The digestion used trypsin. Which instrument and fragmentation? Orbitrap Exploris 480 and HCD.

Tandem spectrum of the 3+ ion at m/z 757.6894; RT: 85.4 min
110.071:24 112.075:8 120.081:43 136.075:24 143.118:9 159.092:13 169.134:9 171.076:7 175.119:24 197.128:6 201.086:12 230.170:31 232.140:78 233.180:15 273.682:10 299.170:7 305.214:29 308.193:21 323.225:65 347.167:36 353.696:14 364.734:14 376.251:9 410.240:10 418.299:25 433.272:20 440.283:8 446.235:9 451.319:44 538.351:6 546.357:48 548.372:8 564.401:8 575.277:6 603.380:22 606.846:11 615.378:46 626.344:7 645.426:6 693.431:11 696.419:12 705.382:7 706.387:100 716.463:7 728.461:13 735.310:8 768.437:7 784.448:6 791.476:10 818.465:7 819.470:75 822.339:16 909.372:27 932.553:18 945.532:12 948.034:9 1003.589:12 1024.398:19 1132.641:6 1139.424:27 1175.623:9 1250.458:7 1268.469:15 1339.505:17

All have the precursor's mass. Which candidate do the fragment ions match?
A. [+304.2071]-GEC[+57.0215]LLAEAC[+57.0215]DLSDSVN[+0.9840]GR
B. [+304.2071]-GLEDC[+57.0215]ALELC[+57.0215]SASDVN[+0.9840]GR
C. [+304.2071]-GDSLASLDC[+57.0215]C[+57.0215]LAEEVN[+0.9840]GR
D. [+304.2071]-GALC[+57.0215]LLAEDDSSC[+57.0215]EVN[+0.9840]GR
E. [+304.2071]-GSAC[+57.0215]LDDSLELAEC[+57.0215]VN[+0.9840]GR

Choice D, [+304.2071]-GALC[+57.0215]LLAEDDSSC[+57.0215]EVN[+0.9840]GR. b and y ion matches: 4 for A, 4 for B, 5 for C, 19 for D and 5 for E.

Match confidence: 0.99
Identified fragments:
175.119	y1
201.086	int AE
232.140	y2
305.214	intact tag
347.167	y3
433.272	b2
446.235	y4
546.357	b3
575.277	y5
706.387	b4
735.310	y6
791.476	a5
819.470	b5
822.339	y7
909.372	y8
932.553	b6
1003.589	b7
1024.398	y9
1132.641	b8
1139.424	y10
1250.458	y11-H2O
1268.469	y11
1339.505	y12